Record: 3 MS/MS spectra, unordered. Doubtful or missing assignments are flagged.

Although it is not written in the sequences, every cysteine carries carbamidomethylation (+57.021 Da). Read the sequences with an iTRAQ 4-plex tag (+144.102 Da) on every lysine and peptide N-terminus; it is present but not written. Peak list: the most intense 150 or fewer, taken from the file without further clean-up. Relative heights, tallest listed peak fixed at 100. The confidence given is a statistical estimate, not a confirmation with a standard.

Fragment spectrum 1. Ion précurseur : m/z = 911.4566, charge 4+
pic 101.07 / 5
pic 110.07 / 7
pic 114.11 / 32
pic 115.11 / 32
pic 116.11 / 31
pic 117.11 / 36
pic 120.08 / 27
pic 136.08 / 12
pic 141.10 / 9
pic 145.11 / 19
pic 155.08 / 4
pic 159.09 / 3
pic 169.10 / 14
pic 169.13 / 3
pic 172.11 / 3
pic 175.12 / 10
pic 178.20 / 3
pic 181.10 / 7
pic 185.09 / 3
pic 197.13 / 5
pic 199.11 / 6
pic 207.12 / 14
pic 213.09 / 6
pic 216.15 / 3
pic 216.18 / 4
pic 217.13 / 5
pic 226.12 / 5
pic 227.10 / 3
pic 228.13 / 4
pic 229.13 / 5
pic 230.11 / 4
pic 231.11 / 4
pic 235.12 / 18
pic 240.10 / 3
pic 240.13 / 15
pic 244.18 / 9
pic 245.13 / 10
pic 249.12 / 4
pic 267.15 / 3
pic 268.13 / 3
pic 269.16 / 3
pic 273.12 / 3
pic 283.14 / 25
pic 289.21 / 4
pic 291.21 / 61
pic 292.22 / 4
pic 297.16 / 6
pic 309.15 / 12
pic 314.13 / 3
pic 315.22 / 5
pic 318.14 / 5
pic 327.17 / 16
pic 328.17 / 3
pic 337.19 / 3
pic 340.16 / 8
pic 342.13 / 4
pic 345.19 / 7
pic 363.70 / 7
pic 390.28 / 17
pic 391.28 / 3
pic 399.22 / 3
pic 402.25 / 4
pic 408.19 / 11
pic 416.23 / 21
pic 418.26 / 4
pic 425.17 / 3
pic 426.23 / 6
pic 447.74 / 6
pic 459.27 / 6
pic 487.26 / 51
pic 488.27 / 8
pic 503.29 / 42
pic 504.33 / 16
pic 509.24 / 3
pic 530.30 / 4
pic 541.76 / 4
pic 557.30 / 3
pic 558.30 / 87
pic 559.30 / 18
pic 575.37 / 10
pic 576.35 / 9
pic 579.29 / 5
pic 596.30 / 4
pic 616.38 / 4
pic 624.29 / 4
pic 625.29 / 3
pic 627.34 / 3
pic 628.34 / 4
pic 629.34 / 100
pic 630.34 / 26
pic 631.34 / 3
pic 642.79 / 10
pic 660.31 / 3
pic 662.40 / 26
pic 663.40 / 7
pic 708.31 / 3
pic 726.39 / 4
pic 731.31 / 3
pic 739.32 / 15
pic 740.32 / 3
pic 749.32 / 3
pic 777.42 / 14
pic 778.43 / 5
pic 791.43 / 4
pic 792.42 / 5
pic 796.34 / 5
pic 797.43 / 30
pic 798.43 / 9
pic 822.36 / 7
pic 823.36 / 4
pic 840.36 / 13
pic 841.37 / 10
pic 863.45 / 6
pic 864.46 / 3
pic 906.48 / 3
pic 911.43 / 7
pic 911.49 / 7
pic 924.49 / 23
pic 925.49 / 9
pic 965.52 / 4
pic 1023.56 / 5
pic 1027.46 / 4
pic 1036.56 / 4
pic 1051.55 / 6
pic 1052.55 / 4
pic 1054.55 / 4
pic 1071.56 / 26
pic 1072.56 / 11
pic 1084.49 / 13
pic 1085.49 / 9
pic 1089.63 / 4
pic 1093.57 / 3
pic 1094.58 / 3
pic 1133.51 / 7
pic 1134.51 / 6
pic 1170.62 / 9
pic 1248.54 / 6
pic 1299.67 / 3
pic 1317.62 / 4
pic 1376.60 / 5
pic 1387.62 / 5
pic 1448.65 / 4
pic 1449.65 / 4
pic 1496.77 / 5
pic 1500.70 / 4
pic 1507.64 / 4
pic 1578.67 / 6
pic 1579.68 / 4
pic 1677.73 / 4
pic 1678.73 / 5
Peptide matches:
1) AEAAAAPAPAAGPGQMSFTFASPTQVFFDSANVK 99%
Molecular formula: C159[13C]6H248N40[15N]2O49S
Protein's organism: Mus musculus
Observed mass: 3641.797 Da
Fragment annotation: 101.07 = Imm-Q; 114.11 = reporter ion; 115.11 = reporter ion; 116.11 = reporter ion; 117.11 = reporter ion; 120.08 = Imm-F; 141.10 = internal AP-CO; 145.11 = whole tag; 155.08 = internal GP; 169.10 = internal AP; 181.10 = internal PT-H2O; 185.09 = internal SP; 199.11 = internal PT; 216.15 = b_1; 226.12 = internal AGP; 228.13 = internal QV; 230.11 = internal TQ; 231.11 = internal FT-H2O; 240.13 = internal AAP; 249.12 = internal FT; 273.12 = internal SAN; 283.14 = internal PGQ; 291.21 = y_1; 292.22 = y_1 isotope; 297.16 = internal PAAG; 309.15 = internal PTQ-H2O; 327.17 = internal PTQ; 328.17 = internal PTQ isotope; 337.19 = internal APAP; 340.16 = internal GPGQ; 345.19 = b_2; 390.28 = y_2; 391.28 = y_2 isotope; 416.23 = b_3; 426.23 = internal PTQV; 459.27 = a_4; 487.26 = b_4; 488.27 = b_4 isotope; 504.33 = y_3; 509.24 = internal VFFD; 530.30 = a_5; 558.30 = b_5; 559.30 = b_5 isotope; 575.37 = y_4; 629.34 = b_6; 630.34 = b_6 isotope; 631.34 = b_6 2nd isotope; 662.40 = y_5; 663.40 = y_5 isotope; 726.39 = b_7; 777.42 = y_6; 778.43 = y_6 isotope; 792.42 = y_13++; 797.43 = b_8; 798.43 = b_8 isotope; 906.48 = y_7-H2O; 924.49 = y_7; 925.49 = y_7 isotope; 965.52 = b_10; 1036.56 = b_11; 1054.55 = y_8-NH3; 1071.56 = y_8; 1072.56 = y_8 isotope; 1093.57 = b_12; 1094.58 = b_12 isotope; 1170.62 = y_9; 1496.77 = y_12

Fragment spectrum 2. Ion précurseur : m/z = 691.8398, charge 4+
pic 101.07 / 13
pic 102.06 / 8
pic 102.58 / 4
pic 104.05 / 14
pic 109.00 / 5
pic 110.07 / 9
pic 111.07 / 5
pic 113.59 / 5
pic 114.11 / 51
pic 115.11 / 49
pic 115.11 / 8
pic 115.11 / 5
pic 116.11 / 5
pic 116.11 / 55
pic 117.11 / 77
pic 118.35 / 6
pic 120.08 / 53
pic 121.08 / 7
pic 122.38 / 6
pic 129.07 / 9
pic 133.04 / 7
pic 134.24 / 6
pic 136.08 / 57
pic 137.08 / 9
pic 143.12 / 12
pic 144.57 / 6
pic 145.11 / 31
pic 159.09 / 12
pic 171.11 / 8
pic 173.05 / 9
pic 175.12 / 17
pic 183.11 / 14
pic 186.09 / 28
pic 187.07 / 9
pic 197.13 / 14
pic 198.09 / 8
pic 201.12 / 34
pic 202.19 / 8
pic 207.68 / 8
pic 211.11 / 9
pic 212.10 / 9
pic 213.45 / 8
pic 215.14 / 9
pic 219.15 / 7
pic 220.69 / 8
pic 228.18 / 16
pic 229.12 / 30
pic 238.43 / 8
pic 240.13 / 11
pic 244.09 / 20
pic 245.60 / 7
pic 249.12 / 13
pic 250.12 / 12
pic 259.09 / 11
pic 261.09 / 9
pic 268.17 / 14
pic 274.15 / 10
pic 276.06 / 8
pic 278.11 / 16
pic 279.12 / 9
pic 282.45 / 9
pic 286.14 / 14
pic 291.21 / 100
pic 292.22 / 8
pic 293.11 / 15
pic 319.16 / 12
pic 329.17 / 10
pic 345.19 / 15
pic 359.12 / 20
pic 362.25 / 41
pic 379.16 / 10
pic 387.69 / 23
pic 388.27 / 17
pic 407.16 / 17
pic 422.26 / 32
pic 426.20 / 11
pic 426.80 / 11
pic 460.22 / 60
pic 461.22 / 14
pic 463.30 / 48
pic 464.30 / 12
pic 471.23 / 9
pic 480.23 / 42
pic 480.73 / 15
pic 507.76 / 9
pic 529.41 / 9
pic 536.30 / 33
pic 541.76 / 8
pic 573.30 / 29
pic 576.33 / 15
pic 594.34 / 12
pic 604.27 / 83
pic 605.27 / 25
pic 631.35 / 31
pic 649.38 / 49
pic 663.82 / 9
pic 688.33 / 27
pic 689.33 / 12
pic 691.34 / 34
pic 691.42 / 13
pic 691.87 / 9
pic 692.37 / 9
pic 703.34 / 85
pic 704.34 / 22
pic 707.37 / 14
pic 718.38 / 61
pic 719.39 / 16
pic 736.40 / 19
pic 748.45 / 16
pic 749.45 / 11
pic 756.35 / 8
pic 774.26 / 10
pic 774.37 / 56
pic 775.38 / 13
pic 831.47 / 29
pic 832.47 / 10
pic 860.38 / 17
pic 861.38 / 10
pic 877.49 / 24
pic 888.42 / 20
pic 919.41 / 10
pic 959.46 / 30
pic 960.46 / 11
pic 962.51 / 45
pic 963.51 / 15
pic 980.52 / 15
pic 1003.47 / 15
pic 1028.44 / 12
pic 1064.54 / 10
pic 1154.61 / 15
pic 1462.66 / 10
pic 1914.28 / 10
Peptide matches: unassigned
Observed mass: 2763.330 Da

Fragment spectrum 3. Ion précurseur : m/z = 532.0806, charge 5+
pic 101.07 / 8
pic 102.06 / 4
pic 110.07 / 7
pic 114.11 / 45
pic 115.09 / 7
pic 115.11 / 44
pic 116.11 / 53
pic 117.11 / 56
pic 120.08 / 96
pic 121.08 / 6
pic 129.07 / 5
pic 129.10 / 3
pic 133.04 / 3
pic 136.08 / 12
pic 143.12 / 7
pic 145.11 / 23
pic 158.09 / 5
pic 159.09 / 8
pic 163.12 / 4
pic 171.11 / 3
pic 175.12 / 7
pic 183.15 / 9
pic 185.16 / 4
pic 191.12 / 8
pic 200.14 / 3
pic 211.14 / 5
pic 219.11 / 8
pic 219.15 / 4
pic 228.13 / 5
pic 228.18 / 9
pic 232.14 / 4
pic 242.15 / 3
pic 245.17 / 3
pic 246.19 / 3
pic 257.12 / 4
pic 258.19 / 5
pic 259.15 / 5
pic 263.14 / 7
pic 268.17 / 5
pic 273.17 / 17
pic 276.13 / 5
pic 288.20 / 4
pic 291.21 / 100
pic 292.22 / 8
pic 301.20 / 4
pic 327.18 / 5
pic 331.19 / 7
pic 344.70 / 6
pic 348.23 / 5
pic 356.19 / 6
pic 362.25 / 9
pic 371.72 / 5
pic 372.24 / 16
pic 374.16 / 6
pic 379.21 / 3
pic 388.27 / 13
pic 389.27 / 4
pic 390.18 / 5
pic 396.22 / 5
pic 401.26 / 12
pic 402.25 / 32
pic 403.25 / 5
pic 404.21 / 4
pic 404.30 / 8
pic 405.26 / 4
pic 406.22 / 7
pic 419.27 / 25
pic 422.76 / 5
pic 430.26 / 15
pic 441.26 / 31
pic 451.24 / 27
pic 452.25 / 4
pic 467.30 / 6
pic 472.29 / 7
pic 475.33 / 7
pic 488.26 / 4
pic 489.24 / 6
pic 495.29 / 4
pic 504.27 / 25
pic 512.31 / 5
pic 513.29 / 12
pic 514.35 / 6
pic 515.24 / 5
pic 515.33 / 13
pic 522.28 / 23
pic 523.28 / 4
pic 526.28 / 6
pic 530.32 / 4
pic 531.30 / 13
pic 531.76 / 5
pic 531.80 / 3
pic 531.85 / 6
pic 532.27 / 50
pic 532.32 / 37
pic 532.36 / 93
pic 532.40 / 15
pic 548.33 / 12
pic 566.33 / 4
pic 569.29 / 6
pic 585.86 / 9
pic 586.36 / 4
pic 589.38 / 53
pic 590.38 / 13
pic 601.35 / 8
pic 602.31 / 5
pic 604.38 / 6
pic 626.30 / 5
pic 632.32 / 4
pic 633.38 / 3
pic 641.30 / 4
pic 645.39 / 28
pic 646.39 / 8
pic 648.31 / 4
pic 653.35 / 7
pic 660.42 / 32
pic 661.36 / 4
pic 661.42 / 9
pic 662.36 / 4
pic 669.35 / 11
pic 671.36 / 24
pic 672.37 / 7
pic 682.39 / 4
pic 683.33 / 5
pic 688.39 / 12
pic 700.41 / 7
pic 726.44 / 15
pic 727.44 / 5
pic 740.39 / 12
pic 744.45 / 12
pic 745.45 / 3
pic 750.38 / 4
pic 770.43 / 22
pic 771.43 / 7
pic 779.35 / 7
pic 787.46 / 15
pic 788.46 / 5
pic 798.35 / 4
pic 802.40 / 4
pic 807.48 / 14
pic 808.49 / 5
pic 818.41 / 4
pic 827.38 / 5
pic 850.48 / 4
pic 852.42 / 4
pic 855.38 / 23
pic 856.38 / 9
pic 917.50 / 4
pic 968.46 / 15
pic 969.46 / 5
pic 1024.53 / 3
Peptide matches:
1) NFYGGN(+0.98)GIVGAQVPLGAGVAFACK 99%
Molecular formula: C115[13C]6H186N30[15N]2O33S
Protein's organism: Mus musculus
Observed mass: 2655.367 Da
Fragment annotation: 101.07 = Imm-Q; 114.11 = reporter ion; 115.11 = reporter ion; 116.11 = reporter ion; 117.11 = reporter ion; 120.08 = Imm-F; 121.08 = Imm-F isotope; 133.04 = Imm-C(cam); 136.08 = Imm-Y; 145.11 = whole tag; 228.13 = internal VGA; 242.15 = internal LGA; 257.12 = internal GAQ; 259.15 = b_1; 268.17 = internal PLG; 291.21 = y_1; 292.22 = y_1 isotope; 356.19 = internal VGAQ; 396.22 = internal AQVP; 406.22 = b_2; 451.24 = y_2; 452.25 = y_2 isotope; 495.29 = internal PLGAGV; 504.27 = y_3-H2O; 522.28 = y_3; 523.28 = y_3 isotope; 626.30 = b_4; 669.35 = y_4; 683.33 = b_5; 740.39 = y_5; 798.35 = b_6; 827.38 = a_7; 855.38 = b_7; 856.38 = b_7 isotope; 968.46 = b_8; 969.46 = b_8 isotope; 1024.53 = y_9

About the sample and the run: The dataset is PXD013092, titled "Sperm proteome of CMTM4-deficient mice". The sample under study is from Mus musculus. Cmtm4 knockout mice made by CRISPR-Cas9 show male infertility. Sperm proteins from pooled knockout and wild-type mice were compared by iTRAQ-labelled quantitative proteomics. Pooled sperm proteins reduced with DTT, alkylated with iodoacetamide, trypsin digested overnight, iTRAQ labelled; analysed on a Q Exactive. Conditions of this sample: material: sperm; itraq mix: Cmtm4 knockout and wild type. Enzyme: trypsin. Source instrument: Q Exactive.